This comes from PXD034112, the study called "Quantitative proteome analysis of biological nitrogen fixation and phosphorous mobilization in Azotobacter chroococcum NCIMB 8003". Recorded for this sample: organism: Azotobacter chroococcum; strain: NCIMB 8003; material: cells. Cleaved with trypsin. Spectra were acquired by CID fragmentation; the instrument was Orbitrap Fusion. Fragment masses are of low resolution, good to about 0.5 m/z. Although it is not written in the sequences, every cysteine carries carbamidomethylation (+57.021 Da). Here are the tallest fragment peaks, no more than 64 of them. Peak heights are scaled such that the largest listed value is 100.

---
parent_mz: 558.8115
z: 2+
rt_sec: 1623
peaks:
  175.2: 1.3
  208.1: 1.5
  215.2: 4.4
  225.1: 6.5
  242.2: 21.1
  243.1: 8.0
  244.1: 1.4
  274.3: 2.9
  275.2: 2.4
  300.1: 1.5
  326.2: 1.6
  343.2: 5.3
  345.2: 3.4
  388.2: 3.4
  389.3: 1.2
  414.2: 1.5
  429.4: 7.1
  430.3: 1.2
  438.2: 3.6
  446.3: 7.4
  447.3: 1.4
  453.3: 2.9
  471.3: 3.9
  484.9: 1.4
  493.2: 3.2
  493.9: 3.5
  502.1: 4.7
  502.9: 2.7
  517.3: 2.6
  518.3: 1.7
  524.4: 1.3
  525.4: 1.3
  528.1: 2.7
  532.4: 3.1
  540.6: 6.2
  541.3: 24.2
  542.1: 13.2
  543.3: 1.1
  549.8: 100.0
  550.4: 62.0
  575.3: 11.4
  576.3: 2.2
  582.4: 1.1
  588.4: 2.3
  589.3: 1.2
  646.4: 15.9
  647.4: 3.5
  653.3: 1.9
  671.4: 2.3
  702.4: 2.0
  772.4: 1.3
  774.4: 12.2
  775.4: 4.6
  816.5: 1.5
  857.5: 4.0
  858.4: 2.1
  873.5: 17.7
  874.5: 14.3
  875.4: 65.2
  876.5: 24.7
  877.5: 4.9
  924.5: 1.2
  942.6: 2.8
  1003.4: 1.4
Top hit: LQTQAETAVR
Probability correct: 99%
Mods: none | Mass error: +13.4 ppm | Matched intensity: 57% | Bonds covered: 8 of 9 | Measured neutral mass: 1115.608 Da
Explained peaks: 549.8 precursor-H2O^2, 875.4 y8, 876.5 y8 isotope, 242.2 b2, 646.4 y6, 774.4 y7, 575.3 y5, 446.3 y4, 225.1 b2-NH3, 343.2 b3, 775.4 y7 isotope, 857.5 y8-H2O, 471.3 b4, 647.4 y6 isotope, 345.2 y3, 453.3 b4-H2O, 274.3 y2, 942.6 b9, 671.4 b6, 576.3 y5 isotope, 447.3 y4 isotope, 772.4 b7